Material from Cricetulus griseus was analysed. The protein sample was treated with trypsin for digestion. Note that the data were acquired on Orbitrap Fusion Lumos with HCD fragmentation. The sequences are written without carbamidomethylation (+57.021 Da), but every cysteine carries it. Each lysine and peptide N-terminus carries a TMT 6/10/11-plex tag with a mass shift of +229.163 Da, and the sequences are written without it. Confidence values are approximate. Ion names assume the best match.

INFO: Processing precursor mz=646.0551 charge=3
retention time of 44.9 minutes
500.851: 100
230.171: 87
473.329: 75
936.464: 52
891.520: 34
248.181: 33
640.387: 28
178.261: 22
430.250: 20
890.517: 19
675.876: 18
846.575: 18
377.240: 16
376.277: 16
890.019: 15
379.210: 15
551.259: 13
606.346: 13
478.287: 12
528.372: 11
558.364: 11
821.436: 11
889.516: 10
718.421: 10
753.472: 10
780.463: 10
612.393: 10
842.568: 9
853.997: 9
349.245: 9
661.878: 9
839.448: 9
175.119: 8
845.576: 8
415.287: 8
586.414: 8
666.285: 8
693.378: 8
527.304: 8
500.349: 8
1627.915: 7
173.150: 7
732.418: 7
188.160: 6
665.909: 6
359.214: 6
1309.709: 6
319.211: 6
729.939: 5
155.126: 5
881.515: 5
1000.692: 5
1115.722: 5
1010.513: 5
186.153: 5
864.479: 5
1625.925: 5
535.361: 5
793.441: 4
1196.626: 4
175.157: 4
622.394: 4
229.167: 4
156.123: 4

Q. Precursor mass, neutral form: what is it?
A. From (m/z − 1.00728) × 3 we get 1935.143 Da.

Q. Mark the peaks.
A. 376.28 y1, 473.33 y2, 586.41 y3, 1000.69 y5, 500.85 y5(2+), 1115.72 y6, 558.36 y6(2+), 622.39 y7(2+), 665.91 y8(2+), 729.94 y9(2+), 780.46 y10(2+), 377.24 b1, 478.29 b2, 606.35 b3, 693.38 b4, 821.44 b5, 936.46 b6, 675.88 b8(2+), 732.42 b9(2+), 349.25 a1, 793.44 a5, 415.29 GK internal, 528.37 GKI internal, 230.17 tag ion

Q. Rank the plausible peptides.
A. FTQSQN[+0.9840]GKIPK
Assignment confidence: 0.99
Lower-ranked matches: none in contention

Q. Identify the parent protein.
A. Structural maintenance of chromosomes protein (Smc2, A0A9J7JAN7), residues 1171 to 1181 (other genes whose proteins hold it: 1).

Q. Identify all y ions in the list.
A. y1, y2, y3, y5, y6, y7, y8, y9 and y10.

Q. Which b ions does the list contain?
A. b1, b2, b3, b4, b5, b6, b8 and b9.

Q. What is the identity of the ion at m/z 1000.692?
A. m/z 1000.692, ion y5, the last 5 residues (GKIPK), charge 1+.